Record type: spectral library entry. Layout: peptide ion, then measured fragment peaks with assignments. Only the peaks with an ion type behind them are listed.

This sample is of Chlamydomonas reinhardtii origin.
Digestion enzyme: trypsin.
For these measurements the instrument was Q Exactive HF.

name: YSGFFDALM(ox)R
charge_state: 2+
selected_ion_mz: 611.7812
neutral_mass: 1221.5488
peakList:
  908.464: 100  # y8-64
  995.500: 71  # y9-64
  704.374: 57  # y6-64
  768.369: 32  # y6
  972.466: 22  # y8
  557.306: 22  # y5-64
  442.278: 20  # y4-64
  621.299: 18  # y5
  136.076: 16  # imm Y
  506.276: 14  # y4
  1059.486: 11  # y9
  223.108: 10  # a2
  290.113: 9  # b3-18
  120.081: 5  # imm F
  233.093: 3  # b2-18
  175.119: 3  # y1
  251.103: 3  # b2
Est. probability: 0.99